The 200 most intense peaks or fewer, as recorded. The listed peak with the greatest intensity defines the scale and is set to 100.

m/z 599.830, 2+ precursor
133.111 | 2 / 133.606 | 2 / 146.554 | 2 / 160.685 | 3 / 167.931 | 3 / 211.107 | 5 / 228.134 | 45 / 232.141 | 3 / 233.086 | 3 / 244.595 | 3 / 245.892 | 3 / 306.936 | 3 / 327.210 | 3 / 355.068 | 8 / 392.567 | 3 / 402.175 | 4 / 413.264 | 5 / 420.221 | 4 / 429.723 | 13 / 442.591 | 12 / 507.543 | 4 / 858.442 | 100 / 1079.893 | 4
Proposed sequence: LNIPNNIASSR [90%]
Molecular formula: C50H87N17O17 | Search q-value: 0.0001
What each peak is:
| m/z | ion |
|---|---|
| 211.11 | b2-NH3 |
| 228.13 | b2 |
| 420.22 | y4 |
| 429.72 | y8++ |
| 858.44 | y8 |

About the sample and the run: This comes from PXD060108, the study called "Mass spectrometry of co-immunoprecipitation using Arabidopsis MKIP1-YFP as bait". The analysed material came from Arabidopsis thaliana. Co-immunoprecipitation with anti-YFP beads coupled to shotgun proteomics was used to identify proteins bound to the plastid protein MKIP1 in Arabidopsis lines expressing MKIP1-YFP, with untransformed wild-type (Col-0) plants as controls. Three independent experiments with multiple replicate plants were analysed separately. Soluble leaf proteins immunoprecipitated with anti-YFP µMACS beads; TCA precipitation, microwave trypsin digestion, optional Phoenix cleanup; nanoAcquity C18 90-min gradient, Q Exactive DDA top12 HCD; MaxQuant. Recorded for this sample: strain: Col-0; extract: anti-YFP co-immunoprecipitate. Digest: trypsin. Tandem mass spectra were obtained on Q Exactive. Processing: isotope clusters collapsed and converted to charge 1; other peaks left as measured.